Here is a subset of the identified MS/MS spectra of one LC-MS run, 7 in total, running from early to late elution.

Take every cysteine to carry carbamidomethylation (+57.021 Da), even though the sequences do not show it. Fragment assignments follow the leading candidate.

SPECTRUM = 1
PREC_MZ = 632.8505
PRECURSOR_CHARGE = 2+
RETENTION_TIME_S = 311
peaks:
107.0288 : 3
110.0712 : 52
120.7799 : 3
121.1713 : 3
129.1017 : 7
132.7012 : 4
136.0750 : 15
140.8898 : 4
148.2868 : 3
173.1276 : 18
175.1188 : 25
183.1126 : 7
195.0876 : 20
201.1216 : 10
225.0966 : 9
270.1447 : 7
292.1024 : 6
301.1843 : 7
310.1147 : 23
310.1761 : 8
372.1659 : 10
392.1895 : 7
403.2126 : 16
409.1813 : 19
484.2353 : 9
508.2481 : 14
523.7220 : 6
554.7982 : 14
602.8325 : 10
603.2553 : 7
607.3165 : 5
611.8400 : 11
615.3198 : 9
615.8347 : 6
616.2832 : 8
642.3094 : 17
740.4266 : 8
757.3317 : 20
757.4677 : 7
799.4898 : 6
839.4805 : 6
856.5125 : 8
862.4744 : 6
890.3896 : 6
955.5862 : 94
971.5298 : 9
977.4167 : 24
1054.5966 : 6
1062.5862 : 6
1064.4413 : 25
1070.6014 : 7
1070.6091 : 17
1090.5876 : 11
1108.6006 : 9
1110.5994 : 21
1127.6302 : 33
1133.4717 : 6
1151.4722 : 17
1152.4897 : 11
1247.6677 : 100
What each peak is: y1 +R = 175.1188; y3 +PM = 403.2126; y7 = 856.5125; y8 +V = 955.5862; y9 +D = 1070.6091; y10 +G = 1127.6302; b2 +HG = 195.0876; b3 +D = 310.1147; b4 +V = 409.1813; b5 +V = 508.2481; b6 +V = 607.3165; b8 +VR = 862.4744; b10 +PM = 1090.5876; y6-NH3 = 740.4266; y7-NH3 = 839.4805; y10-NH3 = 1110.5994; b3-H2O = 292.1024; a10 = 1062.5862; H immonium = 110.0712
Match: HGDVVVVRPMR
Estimated confidence: near certain
Intensity explained: 45%
Cleavages seen: 8 of 10

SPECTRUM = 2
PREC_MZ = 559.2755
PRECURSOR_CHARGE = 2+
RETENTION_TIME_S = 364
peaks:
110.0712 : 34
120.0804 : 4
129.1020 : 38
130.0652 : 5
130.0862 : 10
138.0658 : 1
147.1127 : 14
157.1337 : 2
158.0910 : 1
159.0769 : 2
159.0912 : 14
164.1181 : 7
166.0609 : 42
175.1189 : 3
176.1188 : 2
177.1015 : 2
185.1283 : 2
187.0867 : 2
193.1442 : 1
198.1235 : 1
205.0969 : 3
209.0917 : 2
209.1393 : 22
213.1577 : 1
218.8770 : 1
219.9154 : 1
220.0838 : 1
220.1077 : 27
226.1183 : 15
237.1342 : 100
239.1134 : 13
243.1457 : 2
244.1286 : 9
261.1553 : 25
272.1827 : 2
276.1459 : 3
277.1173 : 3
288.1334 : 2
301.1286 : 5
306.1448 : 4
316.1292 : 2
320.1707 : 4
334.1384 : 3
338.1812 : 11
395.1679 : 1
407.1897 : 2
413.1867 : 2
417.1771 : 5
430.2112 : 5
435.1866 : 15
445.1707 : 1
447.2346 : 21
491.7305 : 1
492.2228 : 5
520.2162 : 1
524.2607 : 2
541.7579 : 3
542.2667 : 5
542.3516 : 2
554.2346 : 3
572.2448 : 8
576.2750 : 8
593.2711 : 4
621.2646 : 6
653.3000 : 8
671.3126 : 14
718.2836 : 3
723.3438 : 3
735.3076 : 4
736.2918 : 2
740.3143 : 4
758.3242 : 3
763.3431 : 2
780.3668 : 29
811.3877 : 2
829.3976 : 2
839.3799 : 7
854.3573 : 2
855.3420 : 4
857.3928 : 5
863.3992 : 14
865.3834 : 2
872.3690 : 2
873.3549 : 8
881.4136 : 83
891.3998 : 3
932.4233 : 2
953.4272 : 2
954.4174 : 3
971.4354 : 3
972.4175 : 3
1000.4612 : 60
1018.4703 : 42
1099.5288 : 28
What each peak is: y1 +K = 147.1127; y2 +N = 261.1553; y3 +W = 447.2346; y4 +E = 576.2750; y5 +F = 723.3438; y6 +G = 780.3668; y7 +T = 881.4136; y8 +H = 1018.4703; b2 +VH = 237.1342; b3 +T = 338.1812; b5 +GF = 542.2667; b6 +E = 671.3126; b7 +W = 857.3928; b8 +N = 971.4354; y1-H2O = 129.1020; y1-NH3 = 130.0862; y2-H2O = 243.1457; y2-NH3 = 244.1286; y3-NH3 = 430.2112; y6-NH3 = 763.3431; y7-H2O = 863.3992; y8-H2O = 1000.4612; b3-H2O = 320.1707; b5-H2O = 524.2607; b6-H2O = 653.3000; b7-H2O = 839.3799; b8-H2O = 953.4272; b8-NH3 = 954.4174; a2 = 209.1393; a7 = 829.3976; TG internal = 159.0769; GF-CO internal = 177.1015; GF internal = 205.0969; HT internal = 239.1134; FE internal = 277.1173; EW-CO internal = 288.1334; WN internal = 301.1286; TGF internal = 306.1448; EW internal = 316.1292; GFE internal = 334.1384; TGFE internal = 435.1866; GFEW internal = 520.2162; H immonium = 110.0712; F immonium = 120.0804; W immonium = 159.0912
Match: VHTGFEWNK
Estimated confidence: near certain
Intensity explained: 73%
Cleavages seen: 8 of 8

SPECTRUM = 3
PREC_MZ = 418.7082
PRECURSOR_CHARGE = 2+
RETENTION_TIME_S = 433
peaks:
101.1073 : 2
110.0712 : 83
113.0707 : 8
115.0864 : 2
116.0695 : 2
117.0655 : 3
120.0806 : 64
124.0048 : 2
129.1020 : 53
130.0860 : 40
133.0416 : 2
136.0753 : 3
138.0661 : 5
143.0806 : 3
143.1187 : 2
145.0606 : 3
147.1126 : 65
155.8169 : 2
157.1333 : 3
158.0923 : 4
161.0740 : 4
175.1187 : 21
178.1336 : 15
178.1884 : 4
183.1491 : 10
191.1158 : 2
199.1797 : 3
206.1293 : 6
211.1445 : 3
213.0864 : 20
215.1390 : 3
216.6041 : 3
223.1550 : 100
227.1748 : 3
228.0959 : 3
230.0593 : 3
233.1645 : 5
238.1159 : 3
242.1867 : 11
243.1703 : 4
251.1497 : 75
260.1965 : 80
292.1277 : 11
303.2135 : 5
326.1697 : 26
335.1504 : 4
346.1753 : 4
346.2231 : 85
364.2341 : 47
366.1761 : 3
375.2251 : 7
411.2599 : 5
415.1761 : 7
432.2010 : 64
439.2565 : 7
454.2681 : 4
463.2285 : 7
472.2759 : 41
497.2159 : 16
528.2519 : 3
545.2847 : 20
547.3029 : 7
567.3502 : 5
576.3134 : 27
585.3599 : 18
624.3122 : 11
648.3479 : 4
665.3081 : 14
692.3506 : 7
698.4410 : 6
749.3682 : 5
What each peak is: y1 +R = 175.1187; y2 +C = 335.1504; y3 +P = 432.2010; y4 +L = 545.2847; y5 +F = 692.3506; y6 +G = 749.3682; b2 +SG = 145.0606; b3 +F = 292.1277; y1-NH3 = 158.0923; y3-NH3 = 415.1761; y4-NH3 = 528.2519; a2 = 117.0655; F immonium = 120.0806; C(cam) immonium = 133.0416
Match: SGFLPCR
Estimated confidence: near certain
Intensity explained: 18%
Cleavages seen: 6 of 6

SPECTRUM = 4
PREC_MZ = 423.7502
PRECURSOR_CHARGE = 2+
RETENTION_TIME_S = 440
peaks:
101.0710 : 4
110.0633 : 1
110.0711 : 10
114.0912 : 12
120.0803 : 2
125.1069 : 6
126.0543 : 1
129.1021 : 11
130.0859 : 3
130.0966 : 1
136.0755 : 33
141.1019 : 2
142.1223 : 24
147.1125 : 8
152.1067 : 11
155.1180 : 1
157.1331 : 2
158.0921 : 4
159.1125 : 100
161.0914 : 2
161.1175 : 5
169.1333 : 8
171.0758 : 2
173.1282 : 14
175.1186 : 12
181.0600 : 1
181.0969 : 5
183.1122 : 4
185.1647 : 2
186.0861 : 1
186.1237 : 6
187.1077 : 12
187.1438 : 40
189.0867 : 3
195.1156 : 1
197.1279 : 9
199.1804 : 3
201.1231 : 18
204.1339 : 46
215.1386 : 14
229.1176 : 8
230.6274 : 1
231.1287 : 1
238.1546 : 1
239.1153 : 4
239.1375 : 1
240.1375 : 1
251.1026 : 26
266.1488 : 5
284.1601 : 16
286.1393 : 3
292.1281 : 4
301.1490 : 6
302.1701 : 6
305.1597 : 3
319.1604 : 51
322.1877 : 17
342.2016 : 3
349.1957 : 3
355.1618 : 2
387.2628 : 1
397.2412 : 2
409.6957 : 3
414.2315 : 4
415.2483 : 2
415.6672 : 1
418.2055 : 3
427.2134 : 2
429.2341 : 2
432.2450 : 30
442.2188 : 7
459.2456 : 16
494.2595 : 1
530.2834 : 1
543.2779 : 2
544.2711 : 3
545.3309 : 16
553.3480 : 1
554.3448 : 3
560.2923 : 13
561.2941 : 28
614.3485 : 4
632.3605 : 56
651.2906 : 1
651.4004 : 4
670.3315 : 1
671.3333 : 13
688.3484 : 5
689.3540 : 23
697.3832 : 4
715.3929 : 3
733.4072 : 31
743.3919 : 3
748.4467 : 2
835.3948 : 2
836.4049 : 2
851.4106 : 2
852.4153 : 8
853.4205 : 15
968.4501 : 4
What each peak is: y1 +K = 147.1125; y2 +G = 204.1339; y3 +D = 319.1604; y4 +I = 432.2450; y5 +L = 545.3309; y6 +S = 632.3605; y7 +T = 733.4072; b2 +LT = 215.1386; b3 +S = 302.1701; y1-H2O = 129.1021; y1-NH3 = 130.0859; y2-H2O = 186.1237; y2-NH3 = 187.1077; y3-H2O = 301.1490; y4-H2O = 414.2315; y6-H2O = 614.3485; y7-H2O = 715.3929; b2-H2O = 197.1279; b3-H2O = 284.1601; b4-H2O = 397.2412; a2 = 187.1438; IDG internal = 286.1393; LID internal = 342.2016; SLID internal = 429.2341
Match: LTSLIDGK
Estimated confidence: near certain
Intensity explained: 41%
Cleavages seen: 7 of 7

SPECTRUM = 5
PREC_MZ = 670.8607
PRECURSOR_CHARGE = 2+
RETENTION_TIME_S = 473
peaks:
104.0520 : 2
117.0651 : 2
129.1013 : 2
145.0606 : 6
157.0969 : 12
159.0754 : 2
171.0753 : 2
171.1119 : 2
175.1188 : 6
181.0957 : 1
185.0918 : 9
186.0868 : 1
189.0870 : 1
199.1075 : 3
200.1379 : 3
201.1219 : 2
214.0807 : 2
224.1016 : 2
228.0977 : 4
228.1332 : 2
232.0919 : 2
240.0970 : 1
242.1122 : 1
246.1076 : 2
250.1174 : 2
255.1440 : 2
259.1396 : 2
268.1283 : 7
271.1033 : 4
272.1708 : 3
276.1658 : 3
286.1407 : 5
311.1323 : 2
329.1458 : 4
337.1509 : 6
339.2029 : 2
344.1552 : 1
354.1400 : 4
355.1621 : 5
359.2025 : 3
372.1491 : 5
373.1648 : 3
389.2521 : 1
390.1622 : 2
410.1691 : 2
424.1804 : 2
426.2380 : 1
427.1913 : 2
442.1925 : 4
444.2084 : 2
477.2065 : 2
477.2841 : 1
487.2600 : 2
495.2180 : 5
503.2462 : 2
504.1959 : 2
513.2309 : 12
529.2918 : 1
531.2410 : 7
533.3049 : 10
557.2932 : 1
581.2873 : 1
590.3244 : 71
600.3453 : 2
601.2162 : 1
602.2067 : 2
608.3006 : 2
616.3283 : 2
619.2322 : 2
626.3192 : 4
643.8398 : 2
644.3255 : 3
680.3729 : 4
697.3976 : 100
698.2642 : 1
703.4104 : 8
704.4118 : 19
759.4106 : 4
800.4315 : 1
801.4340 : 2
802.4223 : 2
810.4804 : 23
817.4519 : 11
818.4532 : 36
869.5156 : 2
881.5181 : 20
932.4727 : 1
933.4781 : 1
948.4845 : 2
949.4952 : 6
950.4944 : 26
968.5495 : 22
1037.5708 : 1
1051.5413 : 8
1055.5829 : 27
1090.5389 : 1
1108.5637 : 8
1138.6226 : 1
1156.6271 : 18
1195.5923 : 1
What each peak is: y1 +R = 175.1188; y2 +P = 272.1708; y3 +S = 359.2025; y4 +Q = 487.2600; y5 +L = 600.3453; y6 +P = 697.3976; y7 +I = 810.4804; y8 +A = 881.5181; y9 +S = 968.5495; y10 +S = 1055.5829; y11 +T = 1156.6271; b2 +SP = 185.0918; b3 +T = 286.1407; b6 +SSA = 531.2410; b7 +I = 644.3255; y2-NH3 = 255.1440; y6-NH3 = 680.3729; y10-H2O = 1037.5708; y11-H2O = 1138.6226; b3-H2O = 268.1283; b4-H2O = 355.1621; b5-H2O = 442.1925; b6-H2O = 513.2309; b7-H2O = 626.3192; b11-H2O = 1051.5413; a2 = 157.0969; a6 = 503.2462; a7 = 616.3283; SA internal = 159.0754; TS-H2O internal = 171.0753; PT-CO internal = 171.1119; PT-H2O internal = 181.0957; TS internal = 189.0870; PT internal = 199.1075; SSA-H2O internal = 228.0977; SSA internal = 246.1076; PLQ internal = 339.2029; PTSSA internal = 444.2084; PTSSAI internal = 557.2932
Match: SPTSSAIPLQSPR
Estimated confidence: near certain
Intensity explained: 52%
Cleavages seen: 11 of 12

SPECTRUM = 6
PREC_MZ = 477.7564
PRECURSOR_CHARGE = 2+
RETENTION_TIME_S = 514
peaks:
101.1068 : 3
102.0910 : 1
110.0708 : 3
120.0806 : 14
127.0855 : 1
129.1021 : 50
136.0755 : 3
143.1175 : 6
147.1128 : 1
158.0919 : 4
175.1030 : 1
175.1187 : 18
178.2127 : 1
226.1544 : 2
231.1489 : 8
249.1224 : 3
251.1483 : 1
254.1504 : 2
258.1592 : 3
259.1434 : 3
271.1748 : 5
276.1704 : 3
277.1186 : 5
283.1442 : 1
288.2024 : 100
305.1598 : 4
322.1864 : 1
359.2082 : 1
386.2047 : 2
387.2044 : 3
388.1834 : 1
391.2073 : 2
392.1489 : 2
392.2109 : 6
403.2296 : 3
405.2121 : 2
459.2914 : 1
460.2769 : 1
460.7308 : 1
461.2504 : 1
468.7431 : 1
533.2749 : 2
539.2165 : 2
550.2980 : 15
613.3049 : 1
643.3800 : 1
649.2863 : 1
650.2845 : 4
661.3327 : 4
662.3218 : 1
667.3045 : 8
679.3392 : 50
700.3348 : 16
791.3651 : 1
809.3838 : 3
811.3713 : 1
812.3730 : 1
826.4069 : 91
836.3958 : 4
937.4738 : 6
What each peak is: y1 +R = 175.1187; y2 +L = 288.2024; y3 +D = 403.2296; y4 +F = 550.2980; y5 +E = 679.3392; y6 +F = 826.4069; b2 +KF = 276.1704; b3 +E = 405.2121; b5 +FD = 667.3045; y1-NH3 = 158.0919; y2-NH3 = 271.1748; y3-NH3 = 386.2047; y4-NH3 = 533.2749; y5-H2O = 661.3327; y6-NH3 = 809.3838; b2-H2O = 258.1592; b2-NH3 = 259.1434; b3-H2O = 387.2044; b3-NH3 = 388.1834; b5-NH3 = 650.2845; a1 = 101.1068; FE-CO internal = 249.1224; FE internal = 277.1186; FEFD internal = 539.2165; F immonium = 120.0806
Match: KFEFDLR
Estimated confidence: near certain
Intensity explained: 72%
Cleavages seen: 6 of 6

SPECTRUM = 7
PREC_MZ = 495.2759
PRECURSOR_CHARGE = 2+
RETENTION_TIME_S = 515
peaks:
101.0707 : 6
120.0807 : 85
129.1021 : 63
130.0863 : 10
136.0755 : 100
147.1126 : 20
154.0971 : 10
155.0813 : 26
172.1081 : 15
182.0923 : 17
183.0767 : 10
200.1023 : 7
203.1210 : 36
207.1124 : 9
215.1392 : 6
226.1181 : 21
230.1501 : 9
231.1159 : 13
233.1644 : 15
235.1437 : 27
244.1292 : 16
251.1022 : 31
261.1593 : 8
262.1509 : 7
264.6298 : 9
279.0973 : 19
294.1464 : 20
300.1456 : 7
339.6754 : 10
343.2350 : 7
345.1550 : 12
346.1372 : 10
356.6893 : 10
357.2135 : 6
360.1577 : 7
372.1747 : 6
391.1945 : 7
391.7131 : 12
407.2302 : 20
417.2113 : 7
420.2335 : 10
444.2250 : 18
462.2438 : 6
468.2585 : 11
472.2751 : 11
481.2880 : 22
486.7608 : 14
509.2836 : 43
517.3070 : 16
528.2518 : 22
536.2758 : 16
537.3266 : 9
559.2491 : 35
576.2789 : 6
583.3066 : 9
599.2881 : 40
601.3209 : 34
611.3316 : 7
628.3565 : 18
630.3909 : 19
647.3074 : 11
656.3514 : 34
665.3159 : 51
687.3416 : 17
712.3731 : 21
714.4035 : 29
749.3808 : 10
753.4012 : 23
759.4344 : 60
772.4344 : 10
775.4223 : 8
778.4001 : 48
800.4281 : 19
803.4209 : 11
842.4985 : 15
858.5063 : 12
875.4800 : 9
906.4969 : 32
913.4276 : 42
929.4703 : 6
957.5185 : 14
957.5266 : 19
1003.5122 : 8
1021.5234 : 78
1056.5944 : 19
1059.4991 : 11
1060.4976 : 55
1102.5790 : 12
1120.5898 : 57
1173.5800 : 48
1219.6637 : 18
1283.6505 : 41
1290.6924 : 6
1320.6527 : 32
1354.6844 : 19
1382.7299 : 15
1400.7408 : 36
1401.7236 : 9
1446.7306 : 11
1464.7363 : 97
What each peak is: y5 = 517.3070; y6 +L = 630.3909; y7 +E = 759.4344; y8 +V = 858.5063; b2 +MV = 231.1159; b3 +E = 360.1577; a2 = 203.1210; parent-NH3^2 = 486.7608
Match: MVELTVAAR
Estimated confidence: very likely
Intensity explained: 8%
Cleavages seen: 4 of 8
Probably co-isolated: QAYVDKLEELM(ox)K, charge 3, m/z 494.92; its peaks: y1 = 147.1126; b2 = 200.1023; y2 = 294.1464; y3 = 407.2302; y4 = 536.2758; y5 = 665.3159; y6 = 778.4001; y7 = 906.4969; y8 = 1021.5234; y9 = 1120.5898; y10 = 1283.6505; y11 = 1354.6844

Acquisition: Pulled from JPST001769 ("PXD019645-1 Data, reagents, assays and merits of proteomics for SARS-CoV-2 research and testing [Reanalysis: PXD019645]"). The data also served to build spectral libraries for DIA and PRM assays of SARS-CoV-2 proteins. Enzymatic digestion was performed using trypsin. Acquisition was done on Orbitrap Fusion Lumos.